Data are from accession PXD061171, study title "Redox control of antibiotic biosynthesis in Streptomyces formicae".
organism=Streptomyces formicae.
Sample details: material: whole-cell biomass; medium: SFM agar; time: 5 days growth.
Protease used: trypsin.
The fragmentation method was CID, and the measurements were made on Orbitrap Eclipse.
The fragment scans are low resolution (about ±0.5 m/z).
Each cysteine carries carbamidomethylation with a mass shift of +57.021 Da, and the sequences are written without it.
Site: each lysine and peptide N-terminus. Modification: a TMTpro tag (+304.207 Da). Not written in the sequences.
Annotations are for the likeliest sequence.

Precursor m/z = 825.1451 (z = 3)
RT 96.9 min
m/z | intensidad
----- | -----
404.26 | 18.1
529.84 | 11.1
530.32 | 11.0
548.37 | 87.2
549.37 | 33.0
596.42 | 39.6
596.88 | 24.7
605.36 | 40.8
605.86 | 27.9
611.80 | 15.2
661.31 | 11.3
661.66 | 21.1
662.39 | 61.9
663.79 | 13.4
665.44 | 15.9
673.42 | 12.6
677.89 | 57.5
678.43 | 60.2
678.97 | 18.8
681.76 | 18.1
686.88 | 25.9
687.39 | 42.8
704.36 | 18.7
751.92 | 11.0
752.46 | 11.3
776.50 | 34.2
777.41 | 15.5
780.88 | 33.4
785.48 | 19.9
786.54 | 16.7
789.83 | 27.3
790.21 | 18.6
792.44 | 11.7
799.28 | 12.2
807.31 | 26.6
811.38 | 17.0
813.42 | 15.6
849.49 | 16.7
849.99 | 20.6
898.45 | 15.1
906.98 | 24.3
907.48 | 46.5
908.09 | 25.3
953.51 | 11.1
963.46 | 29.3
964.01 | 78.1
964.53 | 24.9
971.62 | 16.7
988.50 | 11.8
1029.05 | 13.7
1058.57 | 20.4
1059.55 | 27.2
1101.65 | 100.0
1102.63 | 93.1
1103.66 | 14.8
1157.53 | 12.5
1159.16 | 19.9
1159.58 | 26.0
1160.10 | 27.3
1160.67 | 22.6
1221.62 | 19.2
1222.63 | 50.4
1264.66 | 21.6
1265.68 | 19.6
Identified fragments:
  530.32 y2-18
  548.37 y2
  549.37 y2 isotope
  596.42 b8-18^2
  605.36 b8^2
  661.66 y3
  677.89 b9-18^2
  687.39 b9^2
  751.92 y10^2
  776.50 y4
  777.41 y4 isotope
  792.44 b11^2
  849.49 b12^2
  907.48 b13^2
  953.51 b6-18
  964.01 b14^2
  971.62 b6
  1029.05 y15^2
  1101.65 y7
  1264.66 y8
  1265.68 y8 isotope
Candidate sequences: {"LPELLTHTYPLDDLPK": "firm, 99%"}
Molecular formula: C103[13C]14H187N21[15N]4O32
Calculated mass: 2472.4125 Da
Error: +0.4 ppm
Observed mass: 2472.413 Da